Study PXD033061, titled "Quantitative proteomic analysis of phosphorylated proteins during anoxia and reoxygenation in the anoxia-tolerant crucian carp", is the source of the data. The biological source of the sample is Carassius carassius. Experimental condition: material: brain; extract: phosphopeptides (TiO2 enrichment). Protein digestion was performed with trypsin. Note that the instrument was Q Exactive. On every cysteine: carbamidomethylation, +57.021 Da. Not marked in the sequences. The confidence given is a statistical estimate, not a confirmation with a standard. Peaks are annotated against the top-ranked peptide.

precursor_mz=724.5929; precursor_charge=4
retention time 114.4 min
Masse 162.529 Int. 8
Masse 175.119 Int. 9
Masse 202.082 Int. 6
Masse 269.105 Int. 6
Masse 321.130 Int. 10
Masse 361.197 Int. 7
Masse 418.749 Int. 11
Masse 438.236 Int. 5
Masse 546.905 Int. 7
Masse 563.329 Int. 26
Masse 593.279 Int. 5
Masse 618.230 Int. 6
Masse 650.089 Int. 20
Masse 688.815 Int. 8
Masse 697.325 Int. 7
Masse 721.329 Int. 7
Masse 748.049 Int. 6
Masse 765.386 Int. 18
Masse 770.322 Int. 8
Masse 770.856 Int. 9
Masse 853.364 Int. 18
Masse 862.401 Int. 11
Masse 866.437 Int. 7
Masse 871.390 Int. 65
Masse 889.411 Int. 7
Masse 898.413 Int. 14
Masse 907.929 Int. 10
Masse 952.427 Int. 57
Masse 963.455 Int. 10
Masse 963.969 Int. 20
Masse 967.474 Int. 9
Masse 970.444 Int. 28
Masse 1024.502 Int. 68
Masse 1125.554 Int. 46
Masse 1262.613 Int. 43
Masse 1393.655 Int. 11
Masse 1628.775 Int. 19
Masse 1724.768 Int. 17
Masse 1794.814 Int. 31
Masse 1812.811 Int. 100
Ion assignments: y1 +R at 175.119; y4 +QFL at 563.329; y6 +SD at 765.386; y7 +T at 866.437; y8 +T at 967.474; y9 +G at 1024.502; y10 +T at 1125.554; y11 +H at 1262.613; y12 +M at 1393.655; y12^2 at 697.325; y13^2 +F at 770.856; y16 +ANS at 1812.811; y17^2 +I at 963.455; b2 +NS at 202.082; b7 at 770.322; b9 +TV at 970.444; y12-NH3^2 at 688.815; y15-NH3 at 1724.768; y15-H2O^2 at 862.401; y16-H2O at 1794.814; y16-NH3^2 at 898.413; b8-H2O at 853.364; b9-H2O at 952.427; internal MH at 269.105
First choice: NSVCHTATVIANSFMHTGTTSDQFLR (confidence 99%)
Molecular formula: C122H191N37O41S2
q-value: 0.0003
Observed mass: 2894.342 Da
Order not shown by the fragments: N1-S2, V3-A7, T8-V9, A11-S13, S21-D22, Q23-L25